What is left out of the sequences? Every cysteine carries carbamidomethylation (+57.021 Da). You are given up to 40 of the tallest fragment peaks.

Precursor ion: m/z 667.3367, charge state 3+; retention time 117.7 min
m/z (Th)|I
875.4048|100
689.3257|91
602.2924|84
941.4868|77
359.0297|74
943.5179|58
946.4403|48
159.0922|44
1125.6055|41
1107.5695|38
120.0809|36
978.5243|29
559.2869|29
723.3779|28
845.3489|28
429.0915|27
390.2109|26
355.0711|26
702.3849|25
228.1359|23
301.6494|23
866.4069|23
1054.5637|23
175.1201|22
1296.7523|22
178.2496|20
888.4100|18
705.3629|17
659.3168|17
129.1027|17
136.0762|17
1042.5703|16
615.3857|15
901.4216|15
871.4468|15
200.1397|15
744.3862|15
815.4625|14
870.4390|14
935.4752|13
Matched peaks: y1 +R 175.1201 | y3 +QS 390.2109 | y5 +PD 602.2924 | y5²⁺ 301.6494 | y6 +S 689.3257 | y7 +W 875.4048 | y8 +A 946.4403 | b3 +GVA 228.1359 | b8 723.3779 | b9 +F 870.4390 | b10 +A 941.4868 | b11 +L 1054.5637 | b12 +A 1125.6055 | b8-H2O 705.3629 | a2 129.1027 | a3 200.1397 | F immonium 120.0809 | W immonium 159.0922 | b9 isotope 871.4468
Candidates:
#1 GVAHTGSIFALAWSPDQSR (prob. 0.99)
Elemental formula: C89H134N26O27
Calculated monoisotopic mass: 1998.9912 Da
Backbone bonds with an ion: 10 of 18
Source protein: Anaphase-promoting complex subunit 4-like WD40 domain-containing protein (aipl-1, O17939)
Taxon: Caenorhabditis elegans
Residues the ladder does not order: G1-A3, H4-I8, P15-D16, Q17-S18

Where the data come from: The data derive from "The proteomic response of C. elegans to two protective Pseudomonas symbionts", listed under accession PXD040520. Source organism: Caenorhabditis elegans. Experimental condition: material: whole body; genotype: wild type; treatment: Escherichia coli OP50 (control); time: 12 h post L4 (young adult); medium: peptone-free medium plates. Enzyme: trypsin. Instrument: Orbitrap Fusion Lumos (fragmentation by HCD).